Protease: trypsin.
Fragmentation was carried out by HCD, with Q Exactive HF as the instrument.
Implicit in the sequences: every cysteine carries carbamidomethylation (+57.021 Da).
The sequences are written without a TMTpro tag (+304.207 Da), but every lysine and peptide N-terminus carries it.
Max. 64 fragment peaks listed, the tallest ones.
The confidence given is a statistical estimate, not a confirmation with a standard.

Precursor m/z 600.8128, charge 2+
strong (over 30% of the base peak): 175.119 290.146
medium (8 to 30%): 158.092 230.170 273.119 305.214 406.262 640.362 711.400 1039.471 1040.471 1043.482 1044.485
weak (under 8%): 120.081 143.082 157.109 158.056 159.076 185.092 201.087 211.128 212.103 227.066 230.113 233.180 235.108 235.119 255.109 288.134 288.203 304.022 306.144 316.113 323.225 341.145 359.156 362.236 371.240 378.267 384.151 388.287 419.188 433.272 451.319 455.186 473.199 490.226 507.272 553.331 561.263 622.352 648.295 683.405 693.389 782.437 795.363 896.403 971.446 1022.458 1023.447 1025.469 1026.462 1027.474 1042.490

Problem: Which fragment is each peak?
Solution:
175.119: y1
290.146: y2
419.188: y3
490.226: y4
561.263: y5
648.295: y6
795.363: y7
406.262: b1
553.331: b2
640.362: b3
711.400: b4
782.437: b5
157.109: y1-H2O
158.092: y1-NH3
273.119: y2-NH3
473.199: y4-NH3
622.352: b3-H2O
693.389: b4-H2O
378.267: a1
683.405: a4
143.082: int. AA
159.076: int. SA
201.087: int. AE
212.103: int. SAA-H2O
230.113: int. SAA
235.108: int. FS
288.134: int. FSA-H2O
306.144: int. FSA
316.113: int. AED
359.156: int. SAAE
120.081: F immonium
305.214: whole tag

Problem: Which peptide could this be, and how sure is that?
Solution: TFSAAEDR - very high

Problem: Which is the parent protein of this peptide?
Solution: S-methylmethionine--homocysteine S-methyltransferase BHMT2 (Bhmt2, Q68FT5), residues 75 to 82.

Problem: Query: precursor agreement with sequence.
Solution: The computed m/z is 600.8126; the error is therefore +0.3 ppm.